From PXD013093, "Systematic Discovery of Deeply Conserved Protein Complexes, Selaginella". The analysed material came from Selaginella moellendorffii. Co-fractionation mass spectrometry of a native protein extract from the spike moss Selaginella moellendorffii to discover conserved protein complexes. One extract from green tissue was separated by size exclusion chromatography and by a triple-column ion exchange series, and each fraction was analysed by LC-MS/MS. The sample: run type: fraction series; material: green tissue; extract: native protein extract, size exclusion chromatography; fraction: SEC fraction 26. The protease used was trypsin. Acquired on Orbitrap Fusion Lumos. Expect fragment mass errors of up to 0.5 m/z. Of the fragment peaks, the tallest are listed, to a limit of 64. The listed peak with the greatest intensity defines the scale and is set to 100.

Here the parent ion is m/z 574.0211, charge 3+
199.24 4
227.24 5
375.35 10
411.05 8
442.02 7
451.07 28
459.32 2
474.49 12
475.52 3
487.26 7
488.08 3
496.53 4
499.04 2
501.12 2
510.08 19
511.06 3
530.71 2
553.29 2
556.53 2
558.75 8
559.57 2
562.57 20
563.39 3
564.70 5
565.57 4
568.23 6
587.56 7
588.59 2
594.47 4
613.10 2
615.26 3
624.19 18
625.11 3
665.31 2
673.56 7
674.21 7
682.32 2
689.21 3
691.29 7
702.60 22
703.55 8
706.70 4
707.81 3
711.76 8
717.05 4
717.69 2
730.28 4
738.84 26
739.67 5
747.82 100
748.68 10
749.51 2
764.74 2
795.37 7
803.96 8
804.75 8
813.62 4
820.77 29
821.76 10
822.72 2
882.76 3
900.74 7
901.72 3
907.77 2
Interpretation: ILLRPINPTDLVSIR
Chance of being right: 99%
Modifications: none
Chemical formula: C78H138N22O21
Theoretical neutral mass: 1719.0407 Da
Precursor error: +0.5 ppm
Explained intensity: 63%
Bond coverage: 10 of 14
Organism: Selaginella moellendorffii
Peak identities: {"y3": 375.35, "y4": 474.49, "y5": 587.56, "y6": 702.60, "y8++": 451.07, "y11++": 613.10, "y13++": 747.82, "y14++": 803.96, "b4": 496.53, "b6": 706.70, "b7": 820.77, "b7++": 411.05, "b9++": 510.08, "b11++": 624.19, "b12++": 673.56, "b13++": 717.05, "y13-H2O++": 738.84, "y4 isotope": 475.52, "y5 isotope": 588.59, "y6 isotope": 703.55, "b7 isotope": 821.76}